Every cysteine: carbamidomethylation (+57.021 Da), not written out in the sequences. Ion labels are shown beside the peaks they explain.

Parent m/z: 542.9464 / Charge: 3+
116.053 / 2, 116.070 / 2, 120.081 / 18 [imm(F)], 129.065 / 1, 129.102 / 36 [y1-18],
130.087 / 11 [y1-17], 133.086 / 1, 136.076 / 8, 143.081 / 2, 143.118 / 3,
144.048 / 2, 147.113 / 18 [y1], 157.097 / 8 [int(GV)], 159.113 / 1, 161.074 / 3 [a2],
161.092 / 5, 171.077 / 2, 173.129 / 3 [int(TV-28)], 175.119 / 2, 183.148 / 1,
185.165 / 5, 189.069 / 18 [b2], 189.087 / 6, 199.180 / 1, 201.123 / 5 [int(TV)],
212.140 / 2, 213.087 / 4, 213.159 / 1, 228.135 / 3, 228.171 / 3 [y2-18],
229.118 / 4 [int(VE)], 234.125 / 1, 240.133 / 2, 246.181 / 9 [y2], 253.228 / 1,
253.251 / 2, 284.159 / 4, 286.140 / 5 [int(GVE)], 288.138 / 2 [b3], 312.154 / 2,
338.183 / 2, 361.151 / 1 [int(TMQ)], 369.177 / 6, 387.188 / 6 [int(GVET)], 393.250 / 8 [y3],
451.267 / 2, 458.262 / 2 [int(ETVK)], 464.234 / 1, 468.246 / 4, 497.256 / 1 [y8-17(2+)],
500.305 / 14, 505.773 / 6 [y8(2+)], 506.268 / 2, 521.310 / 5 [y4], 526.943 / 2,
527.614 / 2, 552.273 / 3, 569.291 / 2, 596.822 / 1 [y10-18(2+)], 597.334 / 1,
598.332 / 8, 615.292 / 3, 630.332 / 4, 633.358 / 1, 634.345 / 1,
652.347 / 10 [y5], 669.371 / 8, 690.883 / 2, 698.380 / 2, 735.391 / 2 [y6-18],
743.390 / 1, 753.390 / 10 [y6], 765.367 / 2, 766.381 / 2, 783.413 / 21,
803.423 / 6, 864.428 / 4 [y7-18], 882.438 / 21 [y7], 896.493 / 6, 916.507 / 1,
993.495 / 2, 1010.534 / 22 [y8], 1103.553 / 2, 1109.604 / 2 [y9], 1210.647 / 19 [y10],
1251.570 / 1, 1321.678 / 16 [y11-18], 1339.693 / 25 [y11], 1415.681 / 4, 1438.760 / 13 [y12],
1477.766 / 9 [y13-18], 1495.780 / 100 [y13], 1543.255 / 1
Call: MGVETVKETMQFVK
Confidence in the match: 99%
PTMs: none | Molecular formula: C71H119N17O22S2 | Matched intensity: 70% | Measured neutral mass: 1625.817 Da

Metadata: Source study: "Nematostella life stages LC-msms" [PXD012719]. Organism: Nematostella vectensis. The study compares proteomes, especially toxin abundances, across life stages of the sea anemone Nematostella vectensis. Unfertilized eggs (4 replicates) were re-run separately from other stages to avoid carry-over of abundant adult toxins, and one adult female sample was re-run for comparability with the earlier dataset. Cleavage enzyme: trypsin. The instrument in this experiment was Q Exactive. The software merged each recognised isotope cluster into one peak at charge 1.